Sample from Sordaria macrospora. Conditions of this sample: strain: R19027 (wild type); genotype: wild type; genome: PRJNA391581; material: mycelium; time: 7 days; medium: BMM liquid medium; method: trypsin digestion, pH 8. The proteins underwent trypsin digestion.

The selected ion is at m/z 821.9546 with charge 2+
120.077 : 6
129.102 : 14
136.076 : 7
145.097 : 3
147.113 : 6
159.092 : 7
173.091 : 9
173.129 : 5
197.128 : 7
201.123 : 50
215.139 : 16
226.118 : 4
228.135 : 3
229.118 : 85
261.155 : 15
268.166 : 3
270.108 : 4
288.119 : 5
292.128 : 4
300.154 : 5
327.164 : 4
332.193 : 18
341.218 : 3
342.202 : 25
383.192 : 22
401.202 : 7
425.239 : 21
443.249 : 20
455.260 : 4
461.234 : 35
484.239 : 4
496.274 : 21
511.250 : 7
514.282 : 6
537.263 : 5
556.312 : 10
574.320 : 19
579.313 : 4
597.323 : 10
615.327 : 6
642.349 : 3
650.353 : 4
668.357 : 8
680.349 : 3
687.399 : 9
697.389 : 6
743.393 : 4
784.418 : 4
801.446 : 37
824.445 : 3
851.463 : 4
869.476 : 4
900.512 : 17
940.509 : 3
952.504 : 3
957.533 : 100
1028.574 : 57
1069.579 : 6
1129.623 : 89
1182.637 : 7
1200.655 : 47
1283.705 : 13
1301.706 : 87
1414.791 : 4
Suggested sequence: DLITATAGVNLLEANK (confident)
Modifications: none
Monoisotopic mass: 1641.8938 Da
Matched intensity: 87%
Neutral mass: 1641.895 Da
Peptide ends: one end was not made by the enzyme
Annotation: [(147.113, "y(1)"), (261.155, "y(2)"), (332.193, "y(3)"), (461.234, "y(4)"), (574.320, "y(5)"), (687.399, "y(6)"), (801.446, "y(7)"), (900.512, "y(8)"), (957.533, "y(9)"), (1028.574, "y(10)"), (1129.623, "y(11)"), (1200.655, "y(12)"), (1301.706, "y(13)"), (1414.791, "y(14)"), (229.118, "b(2)"), (342.202, "b(3)"), (443.249, "b(4)"), (514.282, "b(5)"), (615.327, "b(6)"), (743.393, "b(8)"), (1069.579, "b(11)"), (129.102, "y(1)-H2O"), (556.312, "y(5)-H2O"), (784.418, "y(7)-NH3"), (940.509, "y(9)-NH3"), (1182.637, "y(12)-H2O"), (1283.705, "y(13)-H2O"), (642.349, "y(13)-H2O++"), (425.239, "b(4)-H2O"), (496.274, "b(5)-H2O"), (597.323, "b(6)-H2O"), (668.357, "b(7)-H2O"), (824.445, "b(9)-H2O"), (201.123, "a(2)"), (145.097, "int TA-CO"), (173.091, "int TA"), (197.128, "int IT-H2O"), (215.139, "int IT"), (228.135, "int NL"), (341.218, "int NLL")]